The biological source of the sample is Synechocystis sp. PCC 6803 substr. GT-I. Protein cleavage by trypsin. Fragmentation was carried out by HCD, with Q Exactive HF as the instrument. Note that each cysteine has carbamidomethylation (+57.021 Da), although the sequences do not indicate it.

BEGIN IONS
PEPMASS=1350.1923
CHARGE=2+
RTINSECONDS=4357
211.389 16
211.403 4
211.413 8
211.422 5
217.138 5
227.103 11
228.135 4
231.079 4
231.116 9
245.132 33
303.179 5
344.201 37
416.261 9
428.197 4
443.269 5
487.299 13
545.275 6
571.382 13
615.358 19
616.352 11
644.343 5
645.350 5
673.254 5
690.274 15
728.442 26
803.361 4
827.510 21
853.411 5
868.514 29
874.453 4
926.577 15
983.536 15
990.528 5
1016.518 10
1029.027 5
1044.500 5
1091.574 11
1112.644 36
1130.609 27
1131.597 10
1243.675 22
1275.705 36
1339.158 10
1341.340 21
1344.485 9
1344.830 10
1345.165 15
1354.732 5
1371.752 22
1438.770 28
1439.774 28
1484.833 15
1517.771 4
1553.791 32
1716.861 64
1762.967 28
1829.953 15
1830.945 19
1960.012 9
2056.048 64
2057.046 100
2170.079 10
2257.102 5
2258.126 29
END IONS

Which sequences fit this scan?
IMVVSNPEIYDYYGEVVIQALQR, almost certain, 99%

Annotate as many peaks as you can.
mz,ion
217.138,a2
227.103,PE internal
231.116,MV internal
245.132,b2
303.179,y2
344.201,b3
416.261,y3
443.269,b4
487.299,y4
615.358,y5
616.352,a6
644.343,b6
728.442,y6
827.510,y7
853.411,b8-NH3
926.577,y8
1112.644,y10
1275.705,y11
1438.770,y12
1439.774,y12 isotope
1553.791,y13
1716.861,y14
1829.953,y15
1830.945,y15 isotope
2056.048,y17
2057.046,y17 isotope
2170.079,y18
2257.102,y19

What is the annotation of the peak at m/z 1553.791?
The identity of the m/z 1553.791 peak is y13: the last 13 residues (DYYGEVVIQALQR), charge 1+.

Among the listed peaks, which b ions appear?
b2, b3, b4 and b6.

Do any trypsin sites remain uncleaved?
None.